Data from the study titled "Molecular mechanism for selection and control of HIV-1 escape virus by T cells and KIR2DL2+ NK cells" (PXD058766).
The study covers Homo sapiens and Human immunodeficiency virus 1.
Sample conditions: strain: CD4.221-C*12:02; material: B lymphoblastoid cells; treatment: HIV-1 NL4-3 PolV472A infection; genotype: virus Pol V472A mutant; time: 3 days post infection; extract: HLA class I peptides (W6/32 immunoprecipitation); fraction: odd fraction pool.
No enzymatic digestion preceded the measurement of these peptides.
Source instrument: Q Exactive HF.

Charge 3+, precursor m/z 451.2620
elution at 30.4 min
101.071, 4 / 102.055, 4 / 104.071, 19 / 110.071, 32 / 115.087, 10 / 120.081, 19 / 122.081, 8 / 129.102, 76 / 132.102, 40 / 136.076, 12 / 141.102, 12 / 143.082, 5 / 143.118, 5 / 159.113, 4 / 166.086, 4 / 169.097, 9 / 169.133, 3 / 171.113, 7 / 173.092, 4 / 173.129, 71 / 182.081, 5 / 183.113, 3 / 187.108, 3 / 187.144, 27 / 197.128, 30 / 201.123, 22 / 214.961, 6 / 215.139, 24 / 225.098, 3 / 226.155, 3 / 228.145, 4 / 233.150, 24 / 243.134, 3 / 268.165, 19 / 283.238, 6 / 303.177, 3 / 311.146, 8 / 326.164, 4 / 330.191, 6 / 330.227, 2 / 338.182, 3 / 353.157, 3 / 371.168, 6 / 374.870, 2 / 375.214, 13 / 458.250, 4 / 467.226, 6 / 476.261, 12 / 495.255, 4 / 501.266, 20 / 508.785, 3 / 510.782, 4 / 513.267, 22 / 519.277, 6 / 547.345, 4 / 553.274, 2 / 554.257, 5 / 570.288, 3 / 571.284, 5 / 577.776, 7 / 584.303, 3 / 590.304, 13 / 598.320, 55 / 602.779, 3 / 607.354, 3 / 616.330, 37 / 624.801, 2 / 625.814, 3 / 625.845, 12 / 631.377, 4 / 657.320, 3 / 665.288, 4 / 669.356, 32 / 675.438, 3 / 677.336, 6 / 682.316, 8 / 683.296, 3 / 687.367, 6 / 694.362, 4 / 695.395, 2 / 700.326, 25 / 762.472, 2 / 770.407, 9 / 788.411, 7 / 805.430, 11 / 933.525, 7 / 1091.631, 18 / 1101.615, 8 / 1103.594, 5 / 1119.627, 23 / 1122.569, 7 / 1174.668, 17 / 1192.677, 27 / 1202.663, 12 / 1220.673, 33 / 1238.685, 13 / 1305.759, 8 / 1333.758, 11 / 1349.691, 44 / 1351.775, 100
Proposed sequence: RAFTNSKKSVTL
Confidence: near certain
Modifications: none
Chemical formula: C59H102N18O18
Calculated mass: 1350.7619 Da
Matched intensity: 33%
Bonds covered: 10 of 11
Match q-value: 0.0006
From protein: Deoxyribonuclease gamma (DNASE1L3, Q13609)
Position in protein: 285-296
Precursor neutral mass: 1350.764 Da
Order taken from the database: R1-A2
Fragment ions: 120.081 is Imm-F; 132.102 is y1; 215.139 is y2-H2O; 228.145 is b2; 233.150 is y2; 375.214 is b3; 458.250 is b4-H2O; 476.261 is b4; 510.782 is b9^2; 547.345 is y5; 590.304 is b5; 675.438 is y6; 677.336 is b6; 762.472 is y7; 788.411 is b7-NH3; 805.430 is b7; 933.525 is b8; 1091.631 is a10; 1101.615 is b10-H2O; 1119.627 is b10; 1192.677 is a11; 1202.663 is b11-H2O; 1220.673 is b11; 1351.775 is precursor